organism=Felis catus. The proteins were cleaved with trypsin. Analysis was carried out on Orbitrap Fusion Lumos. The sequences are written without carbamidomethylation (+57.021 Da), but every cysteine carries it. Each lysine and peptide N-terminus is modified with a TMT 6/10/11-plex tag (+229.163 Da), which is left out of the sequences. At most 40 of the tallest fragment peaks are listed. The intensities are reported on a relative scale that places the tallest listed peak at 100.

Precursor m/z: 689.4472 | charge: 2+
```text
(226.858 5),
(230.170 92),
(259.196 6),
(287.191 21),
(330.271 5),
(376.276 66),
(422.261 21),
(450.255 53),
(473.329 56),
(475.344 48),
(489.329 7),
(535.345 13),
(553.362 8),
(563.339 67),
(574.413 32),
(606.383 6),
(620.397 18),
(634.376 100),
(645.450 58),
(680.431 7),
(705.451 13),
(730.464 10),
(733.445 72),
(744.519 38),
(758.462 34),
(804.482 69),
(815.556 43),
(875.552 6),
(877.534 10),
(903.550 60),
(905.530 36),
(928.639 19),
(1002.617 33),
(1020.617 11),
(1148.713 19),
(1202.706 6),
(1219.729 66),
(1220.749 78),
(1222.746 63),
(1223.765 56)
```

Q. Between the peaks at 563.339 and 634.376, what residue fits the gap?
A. Peak-to-peak difference 71.037; matches alanine (A), residue mass 71.037.

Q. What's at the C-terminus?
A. It is lysine (K).

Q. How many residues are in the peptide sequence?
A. Residues: 9.

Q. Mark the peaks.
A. 376.28 y1, 475.34 y2, 574.41 y3, 645.45 y4, 744.52 y5, 815.56 y6, 928.64 y7, 287.19 b1, 450.26 b2, 563.34 b3, 634.38 b4, 733.45 b5, 804.48 b6, 903.55 b7, 1002.62 b8, 259.20 a1, 422.26 a2, 535.35 a3, 606.38 a4, 705.45 a5, 875.55 a7, 230.17 tag ion

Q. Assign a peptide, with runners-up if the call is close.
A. GYLAVAVVK (0.99)